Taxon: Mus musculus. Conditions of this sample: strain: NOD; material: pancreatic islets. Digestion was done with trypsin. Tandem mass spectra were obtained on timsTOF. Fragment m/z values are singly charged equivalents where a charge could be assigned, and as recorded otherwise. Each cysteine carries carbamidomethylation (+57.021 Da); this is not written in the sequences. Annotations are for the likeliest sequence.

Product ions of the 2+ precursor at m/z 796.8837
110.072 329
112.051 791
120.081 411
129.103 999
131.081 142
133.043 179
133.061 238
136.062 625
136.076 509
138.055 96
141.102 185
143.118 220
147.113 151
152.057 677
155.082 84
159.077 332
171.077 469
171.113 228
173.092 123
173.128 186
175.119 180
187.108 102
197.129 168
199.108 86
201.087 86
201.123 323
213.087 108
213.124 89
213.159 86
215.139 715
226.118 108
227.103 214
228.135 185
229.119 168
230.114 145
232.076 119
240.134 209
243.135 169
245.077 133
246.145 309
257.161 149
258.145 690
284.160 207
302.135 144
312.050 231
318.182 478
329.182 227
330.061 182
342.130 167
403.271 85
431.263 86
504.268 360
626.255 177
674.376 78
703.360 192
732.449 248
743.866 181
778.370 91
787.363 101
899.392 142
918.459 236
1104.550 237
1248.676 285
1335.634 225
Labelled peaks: [(131.081, "a2"), (133.043, "imm C(cam)"), (159.077, "b2"), (240.134, "b3-18"), (243.135, "y2-18"), (258.145, "b3"), (329.182, "b4"), (504.268, "y4"), (703.360, "y6"), (918.459, "y8"), (1104.550, "y10"), (1335.634, "y12")]
Shortlist: {"TGVACSVSQAQKDEL": 0.99}
PTMs: only the fixed ones
Theoretical neutral mass: 1591.7512 Da
Precursor mass error: +1.0 ppm
Bonds covered: 7 of 14
Observed mass: 1591.753 Da
Termini: one end was not made by the enzyme
Order taken from the database: T1-G2, S6-V7, S8-Q9, A10-Q11, K12-L15